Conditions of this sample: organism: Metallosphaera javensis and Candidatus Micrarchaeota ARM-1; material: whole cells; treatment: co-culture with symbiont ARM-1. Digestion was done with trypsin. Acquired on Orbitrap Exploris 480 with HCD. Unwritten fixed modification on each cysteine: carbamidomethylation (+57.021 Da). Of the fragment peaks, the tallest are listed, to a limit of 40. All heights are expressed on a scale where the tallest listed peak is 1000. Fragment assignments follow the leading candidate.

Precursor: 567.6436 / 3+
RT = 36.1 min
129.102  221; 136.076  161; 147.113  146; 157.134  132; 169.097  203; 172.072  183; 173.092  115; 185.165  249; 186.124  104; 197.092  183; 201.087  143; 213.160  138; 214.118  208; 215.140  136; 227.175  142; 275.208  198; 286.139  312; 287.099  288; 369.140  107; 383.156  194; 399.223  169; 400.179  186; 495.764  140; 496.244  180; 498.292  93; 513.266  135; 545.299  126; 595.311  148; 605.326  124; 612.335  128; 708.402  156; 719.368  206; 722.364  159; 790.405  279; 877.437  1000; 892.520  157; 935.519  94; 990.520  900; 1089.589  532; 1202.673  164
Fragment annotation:
147.113: y(1) +K
275.208: y(2) +K
605.326: y(5) +SQD
719.368: y(6) +N
790.405: y(7) +A
877.437: y(8) +S
990.520: y(9) +I
495.764: y(9)^2
1089.589: y(10) +V
545.299: y(10)^2
1202.673: y(11) +L
214.118: b(2) +VN
612.335: b(6)
129.102: y(1)-18
197.092: b(2)-17
369.140: b(4)-17
595.311: b(6)-17
186.124: a(2)
172.072: int NG
185.165: int LV-28
213.160: int LV
227.175: int LL
286.139: int GDL
287.099: int NGD
399.223: int GDLL
Proposed sequence: VNGDLLVISANSQDKK
Probability correct: 0.99
Chemical formula: C72H125N21O26
Monoisotopic mass: 1699.9105 Da
Backbone bonds with an ion: 10 of 15
Neutral mass: 1699.909 Da